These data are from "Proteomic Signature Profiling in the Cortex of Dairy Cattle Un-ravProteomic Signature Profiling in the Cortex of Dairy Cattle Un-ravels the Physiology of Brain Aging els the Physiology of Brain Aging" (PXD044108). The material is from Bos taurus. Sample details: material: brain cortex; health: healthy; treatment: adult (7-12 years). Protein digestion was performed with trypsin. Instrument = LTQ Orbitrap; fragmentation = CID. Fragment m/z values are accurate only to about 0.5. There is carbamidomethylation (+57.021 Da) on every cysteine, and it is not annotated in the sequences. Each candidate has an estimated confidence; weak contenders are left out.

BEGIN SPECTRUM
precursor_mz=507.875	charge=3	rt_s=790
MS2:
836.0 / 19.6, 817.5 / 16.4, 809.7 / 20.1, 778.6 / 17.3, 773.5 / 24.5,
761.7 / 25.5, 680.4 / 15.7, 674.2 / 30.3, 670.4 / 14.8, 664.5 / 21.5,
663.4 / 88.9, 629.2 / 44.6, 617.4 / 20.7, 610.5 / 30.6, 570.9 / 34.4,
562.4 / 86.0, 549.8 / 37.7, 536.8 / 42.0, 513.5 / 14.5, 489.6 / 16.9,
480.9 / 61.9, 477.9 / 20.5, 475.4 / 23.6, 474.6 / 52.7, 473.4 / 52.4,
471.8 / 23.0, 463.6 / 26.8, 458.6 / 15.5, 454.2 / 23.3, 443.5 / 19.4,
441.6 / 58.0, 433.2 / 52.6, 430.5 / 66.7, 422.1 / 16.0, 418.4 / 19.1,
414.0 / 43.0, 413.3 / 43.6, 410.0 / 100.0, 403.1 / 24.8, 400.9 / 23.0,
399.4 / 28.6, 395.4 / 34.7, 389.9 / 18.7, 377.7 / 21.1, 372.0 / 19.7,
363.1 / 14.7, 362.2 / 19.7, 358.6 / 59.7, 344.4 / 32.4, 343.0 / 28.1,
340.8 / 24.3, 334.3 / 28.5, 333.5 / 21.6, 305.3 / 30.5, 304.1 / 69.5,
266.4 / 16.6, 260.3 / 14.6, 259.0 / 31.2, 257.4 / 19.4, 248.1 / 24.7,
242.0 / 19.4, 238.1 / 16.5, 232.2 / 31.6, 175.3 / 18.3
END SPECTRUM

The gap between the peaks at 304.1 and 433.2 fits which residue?
The residue matching the gap of 129.1 is glutamate (E), residue mass 129.0.

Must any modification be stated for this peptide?
Yes. Modification list: oxidation on M4.

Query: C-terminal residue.
Arginine, written R.

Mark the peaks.
y1+ (175.3); a2+ (238.1); b2-H2O+ (248.1); b2+ (266.4); y2+ (304.1); b5++ (344.4); b3-H2O+ (362.2); y6++ (389.9); y7++ (418.4); b7++ (430.5); y3+ (433.2); b8-H2O++ (471.8); b8++ (480.9); y4+ (562.4); y10++ (629.2); y5+ (663.4); y5+ 13C (664.5); b11++ (674.2)

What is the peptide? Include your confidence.
KHNM(+15.99)CGDTEEER, probability 0.99

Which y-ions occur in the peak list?
y1, y2, y3, y4, y5, y6, y7 and y10.